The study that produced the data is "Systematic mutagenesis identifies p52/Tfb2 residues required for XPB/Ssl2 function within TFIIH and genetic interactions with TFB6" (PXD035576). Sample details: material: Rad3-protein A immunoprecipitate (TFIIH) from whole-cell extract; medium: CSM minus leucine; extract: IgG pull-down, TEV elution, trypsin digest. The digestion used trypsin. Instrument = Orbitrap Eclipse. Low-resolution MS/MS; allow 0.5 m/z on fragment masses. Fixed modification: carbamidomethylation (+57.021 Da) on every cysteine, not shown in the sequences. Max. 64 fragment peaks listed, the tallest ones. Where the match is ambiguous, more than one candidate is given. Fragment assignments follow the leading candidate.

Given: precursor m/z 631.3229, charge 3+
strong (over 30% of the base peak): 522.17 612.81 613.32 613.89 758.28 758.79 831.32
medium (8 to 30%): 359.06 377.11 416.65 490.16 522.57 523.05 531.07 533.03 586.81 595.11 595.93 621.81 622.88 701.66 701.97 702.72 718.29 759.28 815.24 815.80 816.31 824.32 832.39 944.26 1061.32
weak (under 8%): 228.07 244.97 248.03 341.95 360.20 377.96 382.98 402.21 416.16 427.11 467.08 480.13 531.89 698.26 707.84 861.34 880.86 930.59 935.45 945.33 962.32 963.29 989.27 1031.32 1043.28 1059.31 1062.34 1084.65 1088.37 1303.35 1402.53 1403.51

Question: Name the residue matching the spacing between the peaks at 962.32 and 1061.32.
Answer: Taking the difference yields 99.00, in agreement with valine (V), residue mass 99.07.

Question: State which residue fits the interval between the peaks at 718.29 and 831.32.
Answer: Observed difference: 113.03. Matching residue: leucine or isoleucine (L/I). Residue mass: 113.08.

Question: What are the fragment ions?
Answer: 248.03 y2; 377.11 y3; 490.16 y4; 718.29 y6; 831.32 y7; 416.65 y7²⁺; 930.59 y8; 1031.32 y9; 824.32 y15²⁺; 244.97 b2; 861.34 b8; 962.32 b9; 1061.32 b10; 531.07 b10²⁺; 1303.35 b12; 1402.53 b13; 701.66 b13²⁺; 758.28 b14²⁺; 359.06 y3-H2O; 815.24 y15-H2O²⁺; 880.86 y16-H2O²⁺; 341.95 b3-H2O; 944.26 b9-H2O; 1043.28 b10-H2O; 522.17 b10-H2O²⁺; 377.96 y3 isotope; 832.39 y7 isotope; 945.33 b9-H2O isotope; 963.29 b9 isotope; 1062.34 b10 isotope; 1403.51 b13 isotope

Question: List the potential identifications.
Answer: LMDEDSVATVIEVIETK
Match probability: 99%
Close rivals: none

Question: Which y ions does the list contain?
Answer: y2, y3, y4, y6, y7, y8, y9 and y15.

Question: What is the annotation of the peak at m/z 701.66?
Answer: m/z 701.66 is due to b13²⁺, that is, the first 13 residues (LMDEDSVATVIEV), charge 2+.

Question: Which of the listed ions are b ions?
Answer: b2, b8, b9, b10, b12, b13 and b14.